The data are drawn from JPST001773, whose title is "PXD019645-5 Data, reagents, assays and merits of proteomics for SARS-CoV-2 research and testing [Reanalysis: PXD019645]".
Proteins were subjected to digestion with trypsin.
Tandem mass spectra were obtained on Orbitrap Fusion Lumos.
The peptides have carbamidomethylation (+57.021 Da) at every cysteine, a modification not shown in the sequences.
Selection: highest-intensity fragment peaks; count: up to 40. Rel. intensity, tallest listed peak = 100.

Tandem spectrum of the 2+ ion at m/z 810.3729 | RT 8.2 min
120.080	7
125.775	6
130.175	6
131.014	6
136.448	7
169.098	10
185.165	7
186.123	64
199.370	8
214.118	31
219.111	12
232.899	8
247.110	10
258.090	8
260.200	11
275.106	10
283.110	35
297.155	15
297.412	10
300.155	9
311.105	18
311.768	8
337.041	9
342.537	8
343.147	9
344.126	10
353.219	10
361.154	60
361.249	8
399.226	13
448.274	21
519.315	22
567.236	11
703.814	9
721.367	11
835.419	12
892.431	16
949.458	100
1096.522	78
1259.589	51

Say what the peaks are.
260.200 (y(2)), 361.249 (y(3)), 448.274 (y(4)), 519.315 (y(5)), 721.367 (y(7)), 835.419 (y(8)), 892.431 (y(9)), 949.458 (y(10)), 1096.522 (y(11)), 1259.589 (y(12)), 703.814 (y(13)^2), 214.118 (b(2)), 361.154 (b(3)), 297.155 (b(3)-CH4SO), 343.147 (b(3)-H2O), 344.126 (b(3)-NH3), 186.123 (a(2)), 247.110 (VM[Oxidation] internal), 283.110 (M[Oxidation]Y-CO internal), 311.105 (M[Oxidation]Y internal), 120.080 (Imm-F)

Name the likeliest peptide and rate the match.
NVM[Oxidation]YFGGNSDASTIK - 99%

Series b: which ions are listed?
b2 and b3.

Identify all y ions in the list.
y2, y3, y4, y5, y7, y8, y9, y10, y11, y12 and y13.

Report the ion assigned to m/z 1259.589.
m/z 1259.589: y(12), the last 12 residues (YFGGNSDASTIK), charge 1+.

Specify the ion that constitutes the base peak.
That peak, m/z 949.458, is y(10): the last 10 residues (GGNSDASTIK), charge 1+.